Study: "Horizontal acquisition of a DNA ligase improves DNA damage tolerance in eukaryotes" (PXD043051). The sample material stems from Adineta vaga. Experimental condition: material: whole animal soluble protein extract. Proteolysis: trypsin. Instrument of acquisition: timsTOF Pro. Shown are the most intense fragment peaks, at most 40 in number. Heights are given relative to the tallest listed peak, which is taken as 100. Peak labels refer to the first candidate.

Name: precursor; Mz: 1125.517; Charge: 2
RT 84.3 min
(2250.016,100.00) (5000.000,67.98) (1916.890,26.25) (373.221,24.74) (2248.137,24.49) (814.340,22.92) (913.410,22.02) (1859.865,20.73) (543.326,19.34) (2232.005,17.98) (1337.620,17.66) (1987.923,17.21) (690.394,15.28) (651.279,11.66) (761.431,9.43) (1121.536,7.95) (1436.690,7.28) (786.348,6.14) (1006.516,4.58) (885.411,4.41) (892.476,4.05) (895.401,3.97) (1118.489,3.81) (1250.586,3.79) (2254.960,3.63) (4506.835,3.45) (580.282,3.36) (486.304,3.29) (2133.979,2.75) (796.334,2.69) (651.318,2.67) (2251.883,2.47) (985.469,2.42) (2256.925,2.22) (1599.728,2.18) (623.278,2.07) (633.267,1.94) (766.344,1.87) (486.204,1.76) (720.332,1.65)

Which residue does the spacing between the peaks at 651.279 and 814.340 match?
Here the gap is 163.061, a match for tyrosine (Y) with its residue mass of 163.063.

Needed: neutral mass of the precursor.
The value is 2249.019 Da, the product of (m/z − 1.00728) and 2.

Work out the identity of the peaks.
373.221 y3 +PTR | 486.304 y4 +L | 543.326 y5 +G | 690.394 y6 +F | 761.431 y7 +A | 892.476 y8 +M | 1006.516 y9 +N | 1121.536 y10 +D | 1250.586 y11 +E | 1337.620 y12 +S | 1436.690 y13 +V | 1859.865 y16 +PYY | 1916.890 y17 +G | 1987.923 y18 +A | 651.279 b6 | 814.340 b7 +Y | 913.410 b8 +V | 985.469 y18-H2O^2 | 633.267 b6-H2O | 796.334 b7-H2O | 895.401 b8-H2O | 786.348 a7 | 885.411 a8 | 2250.016 prec

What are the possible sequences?
1. DFAGPYYVSEDNMAFGLPTR (very strong)

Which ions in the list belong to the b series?
b6, b7 and b8.

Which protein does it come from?
Transmembrane protein 222 (EDS130_LOCUS20628, A0A813UQQ8, Adineta ricciae), residues 82 to 101; number of other genes with the same peptide: 1.

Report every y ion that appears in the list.
y3, y4, y5, y6, y7, y8, y9, y10, y11, y12, y13, y16, y17 and y18.